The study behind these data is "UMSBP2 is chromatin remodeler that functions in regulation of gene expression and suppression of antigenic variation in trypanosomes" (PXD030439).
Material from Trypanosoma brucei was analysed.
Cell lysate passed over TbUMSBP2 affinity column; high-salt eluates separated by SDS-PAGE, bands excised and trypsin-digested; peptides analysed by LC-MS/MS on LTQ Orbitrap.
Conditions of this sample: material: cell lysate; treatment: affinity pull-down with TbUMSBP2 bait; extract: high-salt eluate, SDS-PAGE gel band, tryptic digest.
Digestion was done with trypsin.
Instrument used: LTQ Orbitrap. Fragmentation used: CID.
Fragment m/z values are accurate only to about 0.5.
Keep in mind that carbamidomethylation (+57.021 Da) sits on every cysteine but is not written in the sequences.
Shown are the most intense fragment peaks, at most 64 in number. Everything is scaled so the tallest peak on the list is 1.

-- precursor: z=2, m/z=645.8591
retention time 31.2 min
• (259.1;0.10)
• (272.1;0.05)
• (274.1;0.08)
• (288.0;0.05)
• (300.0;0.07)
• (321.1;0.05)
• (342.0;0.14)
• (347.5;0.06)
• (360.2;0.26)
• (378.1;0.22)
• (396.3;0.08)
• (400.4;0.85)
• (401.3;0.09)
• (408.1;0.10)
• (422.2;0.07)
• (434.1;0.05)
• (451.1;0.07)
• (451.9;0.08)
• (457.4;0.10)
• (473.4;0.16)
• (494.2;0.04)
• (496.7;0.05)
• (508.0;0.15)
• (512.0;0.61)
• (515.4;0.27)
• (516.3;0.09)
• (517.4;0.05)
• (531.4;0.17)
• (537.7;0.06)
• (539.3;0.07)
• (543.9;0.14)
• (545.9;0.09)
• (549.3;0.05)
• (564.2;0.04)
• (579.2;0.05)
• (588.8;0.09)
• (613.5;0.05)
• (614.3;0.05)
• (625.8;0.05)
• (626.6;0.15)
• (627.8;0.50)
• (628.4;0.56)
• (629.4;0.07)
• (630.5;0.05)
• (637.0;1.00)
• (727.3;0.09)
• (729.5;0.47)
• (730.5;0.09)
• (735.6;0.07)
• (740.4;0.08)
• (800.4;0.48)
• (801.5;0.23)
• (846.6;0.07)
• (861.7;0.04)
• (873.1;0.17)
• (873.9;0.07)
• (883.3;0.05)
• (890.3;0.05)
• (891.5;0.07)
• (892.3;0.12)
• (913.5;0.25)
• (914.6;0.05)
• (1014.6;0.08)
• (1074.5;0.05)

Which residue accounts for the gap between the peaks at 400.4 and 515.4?
The residue matching the gap of 115.0 is aspartate (D), residue mass 115.0.

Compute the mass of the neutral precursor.
Mass (neutral) 1289.704 Da, computed as (m/z − 1.00728) × 2.

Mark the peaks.
400.4 (y3 +PKR) | 515.4 (y4 +D) | 628.4 (y5 +L) | 729.5 (y6 +T) | 800.4 (y7 +A) | 913.5 (y8 +I) | 457.4 (y8(2+)) | 1014.6 (y9 +T) | 508.0 (y9(2+)) | 378.1 (b3 +EFT) | 891.5 (b8) | 259.1 (b2-18) | 360.2 (b3-18) | 473.4 (b4-18) | 637.0 (precursor-18(2+)) | 401.3 (y3 iso1) | 516.3 (y4 iso1) | 629.4 (y5 iso1) | 730.5 (y6 iso1) | 801.5 (y7 iso1) | 914.6 (y8 iso1)

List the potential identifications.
{"EFTIATLDPKR": "confident, 99%"}

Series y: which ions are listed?
y3, y4, y5, y6, y7, y8 and y9.

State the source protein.
Nucleolar RNA-binding protein (Tb08.12O16.330, Q57YF5), residues 50 to 60; it is shared, with other genes numbering 1.